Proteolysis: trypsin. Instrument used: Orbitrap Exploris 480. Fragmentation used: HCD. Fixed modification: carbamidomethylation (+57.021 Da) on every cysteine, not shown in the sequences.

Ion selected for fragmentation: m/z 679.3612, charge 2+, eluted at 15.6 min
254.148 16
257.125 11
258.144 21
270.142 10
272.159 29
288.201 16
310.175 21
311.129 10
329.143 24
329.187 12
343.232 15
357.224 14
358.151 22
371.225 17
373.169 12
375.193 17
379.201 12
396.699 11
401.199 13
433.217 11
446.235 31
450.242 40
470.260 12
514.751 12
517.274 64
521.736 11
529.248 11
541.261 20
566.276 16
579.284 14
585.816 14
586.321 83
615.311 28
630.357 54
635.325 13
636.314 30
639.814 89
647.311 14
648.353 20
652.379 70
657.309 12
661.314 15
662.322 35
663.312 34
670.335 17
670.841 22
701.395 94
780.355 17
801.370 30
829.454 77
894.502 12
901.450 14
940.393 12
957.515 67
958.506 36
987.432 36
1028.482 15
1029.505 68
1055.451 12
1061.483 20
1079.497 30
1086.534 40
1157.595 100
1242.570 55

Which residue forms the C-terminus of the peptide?
Arginine, written R.

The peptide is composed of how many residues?
13 residues.

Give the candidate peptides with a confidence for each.
- TVAEQQALAAEAR [90%]

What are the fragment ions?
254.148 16 b(3)-H2O
257.125 11 n/a
258.144 21 n/a
270.142 10 n/a
272.159 29 b(3)
288.201 16 n/a
310.175 21 n/a
311.129 10 n/a
329.143 24 int(AEQ)
329.187 12 n/a
343.232 15 n/a
357.224 14 n/a
358.151 22 n/a
371.225 17 n/a
373.169 12 n/a
375.193 17 y(3)
379.201 12 n/a
396.699 11 n/a
401.199 13 b(4)
433.217 11 n/a
446.235 31 y(4)
450.242 40 n/a
470.260 12 y(9)-H2O++
514.751 12 n/a
517.274 64 y(5)
521.736 11 n/a
529.248 11 n/a
541.261 20 n/a
566.276 16 n/a
579.284 14 n/a
585.816 14 n/a
586.321 83 n/a
615.311 28 n/a
630.357 54 y(6)
635.325 13 n/a
636.314 30 n/a
639.814 89 n/a
647.311 14 n/a
648.353 20 n/a
652.379 70 n/a
657.309 12 b(6)
661.314 15 n/a
662.322 35 n/a
663.312 34 n/a
670.335 17 n/a
670.841 22 prec-NH3++
701.395 94 y(7)
780.355 17 n/a
801.370 30 n/a
829.454 77 y(8)
894.502 12 n/a
901.450 14 n/a
940.393 12 n/a
957.515 67 y(9)
958.506 36 n/a
987.432 36 n/a
1028.482 15 n/a
1029.505 68 n/a
1055.451 12 n/a
1061.483 20 n/a
1079.497 30 n/a
1086.534 40 y(10)
1157.595 100 y(11)
1242.570 55 n/a

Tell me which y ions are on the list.
y3, y4, y5, y6, y7, y8, y9, y10 and y11.

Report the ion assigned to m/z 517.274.
It is y(5) at m/z 517.274: the last 5 residues (AAEAR), charge 1+.

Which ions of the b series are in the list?
b3, b4 and b6.